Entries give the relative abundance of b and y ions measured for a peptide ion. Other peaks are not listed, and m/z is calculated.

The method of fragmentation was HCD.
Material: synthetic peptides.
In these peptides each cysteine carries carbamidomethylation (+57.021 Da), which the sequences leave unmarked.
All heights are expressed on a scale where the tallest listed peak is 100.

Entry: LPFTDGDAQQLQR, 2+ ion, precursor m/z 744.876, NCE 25
> peak(175.119, 9) <y1>
> peak(211.144, 17) <b2>
> peak(303.178, 9) <y2>
> peak(358.213, 13) <b3>
> peak(416.262, 4) <y3>
> peak(459.260, 9) <b4>
> peak(544.320, 9) <y4>
> peak(574.287, 13) <b5>
> peak(639.807, 13) <y11^2>
> peak(672.379, 9) <y5>
> peak(688.334, 100) <y12^2>
> peak(743.416, 13) <y6>
> peak(746.336, 9) <b7>
> peak(915.464, 17) <y8>
> peak(1030.491, 17) <y9>
> peak(1131.539, 17) <y10>
> peak(1278.607, 17) <y11>

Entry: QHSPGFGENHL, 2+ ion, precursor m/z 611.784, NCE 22
> peak(266.125, 45) <b2>
> peak(269.161, 6) <y2>
> peak(353.157, 32) <b3>
> peak(383.204, 8) <y3>
> peak(479.225, 4) <y9^2>
> peak(512.246, 3) <y4>
> peak(546.236, 22) <b10^2>
> peak(547.754, 14) <y10^2>
> peak(569.268, 16) <y5>
> peak(716.336, 3) <y6>
> peak(773.358, 10) <y7>
> peak(840.363, 3) <b8>
> peak(870.410, 100) <y8>
> peak(957.442, 78) <y9>

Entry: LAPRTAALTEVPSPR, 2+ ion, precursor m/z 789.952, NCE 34
> peak(175.119, 35) <y1>
> peak(185.128, 18) <b2>
> peak(272.172, 18) <y2>
> peak(438.282, 12) <b4>
> peak(456.257, 35) <y4>
> peak(555.325, 94) <y5>
> peak(697.891, 41) <y13^2>
> peak(785.415, 24) <y7>
> peak(794.488, 12) <b8>
> peak(898.499, 18) <y8>
> peak(969.536, 24) <y9>
> peak(1024.579, 100) <b10>
> peak(1040.573, 24) <y10>
> peak(1123.647, 47) <b11>
> peak(1141.621, 35) <y11>
> peak(1307.732, 12) <b13>

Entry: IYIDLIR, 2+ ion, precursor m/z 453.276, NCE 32
> peak(175.119, 13) <y1>
> peak(277.155, 16) <b2>
> peak(288.203, 3) <y2>
> peak(401.287, 34) <y3>
> peak(505.266, 2) <b4>
> peak(516.314, 34) <y4>
> peak(629.398, 100) <y5>
> peak(792.461, 57) <y6>

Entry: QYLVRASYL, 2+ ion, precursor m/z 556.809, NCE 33
> peak(132.102, 25) <y1>
> peak(292.129, 7) <b2>
> peak(295.165, 16) <y2>
> peak(405.213, 6) <b3>
> peak(409.730, 1) <b7^2>
> peak(491.261, 19) <b8^2>
> peak(609.336, 33) <y5>
> peak(660.383, 2) <b5>
> peak(708.404, 57) <y6>
> peak(731.420, 1) <b6>
> peak(818.452, 6) <b7>
> peak(821.488, 100) <y7>
> peak(981.515, 3) <b8>
> peak(984.551, 19) <y8>

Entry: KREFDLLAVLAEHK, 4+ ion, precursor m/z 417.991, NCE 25
> peak(142.589, 3) <y2^2>
> peak(242.629, 10) <y4^2>
> peak(284.172, 23) <y2>
> peak(299.171, 30) <y5^2>
> peak(338.674, 5) <b5^2>
> peak(348.706, 7) <y6^2>
> peak(384.224, 5) <y7^2>
> peak(395.216, 24) <b6^2>
> peak(413.214, 16) <y3>
> peak(440.766, 6) <y8^2>
> peak(451.758, 32) <b7^2>
> peak(484.251, 100) <y4>
> peak(487.277, 96) <b8^2>
> peak(497.308, 3) <y9^2>
> peak(514.288, 10) <y13^3>
> peak(536.811, 64) <b9^2>
> peak(593.353, 7) <b10^2>
> peak(597.336, 73) <y5>
> peak(676.341, 4) <b5>
> peak(696.404, 7) <y6>
> peak(767.441, 3) <y7>
> peak(789.425, 9) <b6>
> peak(902.509, 4) <b7>
> peak(973.547, 12) <b8>

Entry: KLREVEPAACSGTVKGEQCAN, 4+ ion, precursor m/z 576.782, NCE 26
> peak(133.061, 100) <y1>
> peak(204.098, 18) <y2>
> peak(364.129, 5) <y3>
> peak(378.224, 10) <b6^2>
> peak(462.269, 20) <b8^2>
> peak(467.238, 6) <b13^3>
> peak(497.788, 34) <b9^2>
> peak(577.803, 35) <b10^2>
> peak(604.981, 17) <b17^3>
> peak(621.319, 18) <b11^2>
> peak(647.667, 45) <b18^3>
> peak(649.830, 15) <b12^2>
> peak(700.354, 27) <b13^2>
> peak(701.010, 36) <b19^3>
> peak(724.689, 12) <b20^3>
> peak(749.888, 34) <b14^2>
> peak(755.441, 9) <b6>
> peak(806.346, 5) <y7>
> peak(813.935, 4) <b15^2>
> peak(906.967, 8) <b17^2>
> peak(923.531, 5) <b8>
> peak(970.997, 12) <b18^2>
> peak(994.568, 6) <b9>
> peak(1051.012, 4) <b19^2>

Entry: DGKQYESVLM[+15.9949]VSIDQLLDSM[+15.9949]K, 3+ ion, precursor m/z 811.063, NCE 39
> peak(147.113, 40) <y1>
> peak(294.148, 39) <y2>
> peak(301.151, 30) <b3>
> peak(381.180, 100) <y3>
> peak(404.677, 18) <b7^2>
> peak(429.209, 77) <b4>
> peak(454.211, 11) <b8^2>
> peak(496.207, 93) <y4>
> peak(510.753, 8) <b9^2>
> peak(584.271, 8) <b10^2>
> peak(592.273, 35) <b5>
> peak(609.291, 62) <y5>
> peak(721.315, 36) <b6>
> peak(722.375, 29) <y6>
> peak(808.347, 55) <b7>
> peak(850.434, 18) <y7>
> peak(907.416, 87) <b8>
> peak(965.461, 41) <y8>
> peak(1020.500, 40) <b9>
> peak(1078.545, 17) <y9>
> peak(1165.577, 21) <y10>
> peak(1167.535, 12) <b10>
> peak(1264.645, 13) <y11>
> peak(1266.604, 9) <b11>

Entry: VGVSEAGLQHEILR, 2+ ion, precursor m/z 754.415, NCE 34
> peak(157.097, 20) <b2>
> peak(175.119, 32) <y1>
> peak(256.166, 5) <b3>
> peak(288.203, 11) <y2>
> peak(343.198, 3) <b4>
> peak(401.287, 20) <y3>
> peak(483.280, 12) <y8^2>
> peak(518.799, 23) <y9^2>
> peak(530.330, 19) <y4>
> peak(583.320, 5) <y10^2>
> peak(626.836, 33) <y11^2>
> peak(667.389, 51) <y5>
> peak(676.370, 5) <y12^2>
> peak(704.881, 4) <y13^2>
> peak(795.447, 46) <y6>
> peak(908.531, 25) <y7>
> peak(965.553, 100) <y8>
> peak(1036.590, 83) <y9>
> peak(1165.632, 30) <y10>
> peak(1252.664, 78) <y11>
> peak(1408.754, 4) <y13>

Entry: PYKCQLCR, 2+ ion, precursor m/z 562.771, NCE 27
> peak(175.119, 13) <y1>
> peak(261.123, 39) <b2>
> peak(335.150, 12) <y2>
> peak(389.218, 17) <b3>
> peak(432.713, 95) <y6^2>
> peak(448.234, 12) <y3>
> peak(514.244, 80) <y7^2>
> peak(549.249, 11) <b4>
> peak(576.292, 19) <y4>
> peak(677.308, 5) <b5>
> peak(736.323, 100) <y5>
> peak(790.392, 5) <b6>
> peak(864.418, 92) <y6>
> peak(950.422, 5) <b7>
> peak(1027.481, 28) <y7>